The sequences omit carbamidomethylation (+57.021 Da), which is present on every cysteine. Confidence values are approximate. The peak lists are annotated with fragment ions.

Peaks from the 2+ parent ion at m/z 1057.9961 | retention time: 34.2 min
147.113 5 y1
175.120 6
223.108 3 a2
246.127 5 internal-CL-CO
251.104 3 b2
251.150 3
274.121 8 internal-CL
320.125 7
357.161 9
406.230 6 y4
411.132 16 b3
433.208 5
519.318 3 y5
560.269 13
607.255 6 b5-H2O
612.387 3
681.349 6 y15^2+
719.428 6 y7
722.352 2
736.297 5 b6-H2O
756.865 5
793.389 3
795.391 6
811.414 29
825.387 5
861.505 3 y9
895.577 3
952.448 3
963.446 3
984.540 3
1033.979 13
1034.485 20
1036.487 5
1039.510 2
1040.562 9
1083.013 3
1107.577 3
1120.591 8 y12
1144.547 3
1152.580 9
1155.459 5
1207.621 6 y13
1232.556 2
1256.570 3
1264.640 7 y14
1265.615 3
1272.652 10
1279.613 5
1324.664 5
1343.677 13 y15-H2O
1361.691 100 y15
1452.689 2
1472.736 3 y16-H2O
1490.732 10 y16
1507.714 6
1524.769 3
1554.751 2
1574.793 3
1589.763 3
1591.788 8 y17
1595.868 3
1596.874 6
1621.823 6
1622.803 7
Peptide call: SYCLTEPGSGSDAASLLTSAK
Certainty: 0.99
Next best: none
Modifications: only the fixed ones; Elemental formula: C88H143N23O35S; Calculated monoisotopic mass: 2113.9838 Da; Explained intensity: 48%; Bond coverage: 13 of 20; Organism: Homo sapiens; Precursor neutral mass: 2113.978 Da; Residues whose order the peaks leave open: S1-Y2, G10-D12, S15-L16, T18-A20

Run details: The material is from Homo sapiens. For these spectra the fragmentation method was HCD.